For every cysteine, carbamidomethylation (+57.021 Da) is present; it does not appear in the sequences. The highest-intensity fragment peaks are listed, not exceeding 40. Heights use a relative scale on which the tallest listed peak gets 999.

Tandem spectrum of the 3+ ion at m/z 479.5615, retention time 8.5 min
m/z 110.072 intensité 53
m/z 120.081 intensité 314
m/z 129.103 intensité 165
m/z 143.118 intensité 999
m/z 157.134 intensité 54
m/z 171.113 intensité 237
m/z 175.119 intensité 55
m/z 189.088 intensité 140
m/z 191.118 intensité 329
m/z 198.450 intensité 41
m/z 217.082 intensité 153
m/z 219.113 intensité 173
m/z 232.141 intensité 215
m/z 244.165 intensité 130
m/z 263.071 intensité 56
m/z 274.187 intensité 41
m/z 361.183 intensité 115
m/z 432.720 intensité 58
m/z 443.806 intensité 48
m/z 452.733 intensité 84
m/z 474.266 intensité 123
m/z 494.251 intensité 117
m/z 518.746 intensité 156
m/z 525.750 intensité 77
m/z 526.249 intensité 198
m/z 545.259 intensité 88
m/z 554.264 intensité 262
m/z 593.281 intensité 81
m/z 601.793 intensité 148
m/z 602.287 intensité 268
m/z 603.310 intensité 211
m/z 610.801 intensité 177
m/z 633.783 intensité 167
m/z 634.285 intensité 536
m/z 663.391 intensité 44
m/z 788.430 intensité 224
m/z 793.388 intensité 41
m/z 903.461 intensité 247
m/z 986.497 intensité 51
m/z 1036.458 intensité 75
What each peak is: 175.119 [y1] | 232.141 [y2] | 361.183 [y3] | 474.266 [y4] | 603.310 [y5] | 788.430 [y7] | 903.461 [y8] | 525.750 [y9++] | 633.783 [y11++] | 171.113 [b2] | 986.497 [y9-CH4SO] | 143.118 [a2]
Peptide candidates:
* AVSEM[Oxidation]N[Deamidated]GKEIEGR: 0.99
Intensity explained: 40%; Cleavages seen: 9 of 12; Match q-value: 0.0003; Protein: RRM domain-containing protein (SMACR_04785, A0A8S9A4D6); Organism: Sordaria macrospora

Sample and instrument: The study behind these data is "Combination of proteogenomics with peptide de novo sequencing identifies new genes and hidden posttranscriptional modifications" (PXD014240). Sample species: Sordaria macrospora. The sample: strain: R19027 (wild type); genotype: wild type; genome: PRJNA391581; material: mycelium; time: 7 days; medium: BMM liquid medium; method: trypsin digestion, pH 8. Cleaved with trypsin.